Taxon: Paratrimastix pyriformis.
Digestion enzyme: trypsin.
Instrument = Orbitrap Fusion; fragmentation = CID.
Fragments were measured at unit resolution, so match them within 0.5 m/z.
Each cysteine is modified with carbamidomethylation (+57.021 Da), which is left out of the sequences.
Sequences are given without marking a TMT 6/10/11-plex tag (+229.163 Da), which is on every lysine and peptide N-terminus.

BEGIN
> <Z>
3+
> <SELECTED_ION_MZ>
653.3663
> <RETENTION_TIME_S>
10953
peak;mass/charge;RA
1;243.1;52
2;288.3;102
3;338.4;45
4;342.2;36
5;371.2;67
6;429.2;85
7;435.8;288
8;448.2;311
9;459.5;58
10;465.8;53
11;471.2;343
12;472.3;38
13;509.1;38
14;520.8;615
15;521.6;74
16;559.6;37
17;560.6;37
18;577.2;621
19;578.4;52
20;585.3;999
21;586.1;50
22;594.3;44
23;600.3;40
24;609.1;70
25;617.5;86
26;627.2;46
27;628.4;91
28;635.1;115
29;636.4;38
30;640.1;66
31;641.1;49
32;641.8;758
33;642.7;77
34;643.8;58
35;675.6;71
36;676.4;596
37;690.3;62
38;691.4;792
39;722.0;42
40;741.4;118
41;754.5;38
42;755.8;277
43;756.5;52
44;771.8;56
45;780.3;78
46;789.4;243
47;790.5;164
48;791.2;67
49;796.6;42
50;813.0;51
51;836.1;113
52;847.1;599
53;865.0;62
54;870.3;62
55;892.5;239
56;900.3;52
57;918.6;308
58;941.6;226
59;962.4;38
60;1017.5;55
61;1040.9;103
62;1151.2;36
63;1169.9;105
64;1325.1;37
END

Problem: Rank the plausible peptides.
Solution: LADVLEAVEIVECIR
Chance of being right: 0.99
Runners-up: n/a

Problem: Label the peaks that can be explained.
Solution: {"y2": 288.3, "b6++": 435.8, "y3": 448.2, "b7++": 471.2, "b8++": 520.8, "y4": 577.2, "y4 13C": 578.4, "b9++": 585.3, "b4": 628.4, "b10++": 641.8, "y5": 676.4, "b11++": 691.4, "b5": 741.4, "b12++": 755.8, "y6": 789.4, "b13++": 836.1, "b14++": 892.5, "y7": 918.6, "b7": 941.6, "y8": 1017.5, "b9": 1169.9}

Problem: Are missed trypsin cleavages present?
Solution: It has none.

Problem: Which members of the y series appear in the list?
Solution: y2, y3, y4, y5, y6, y7 and y8.

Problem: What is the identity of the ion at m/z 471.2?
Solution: m/z 471.2 is assigned as b7++, that is, the first 7 residues (LADVLEA), charge 2+.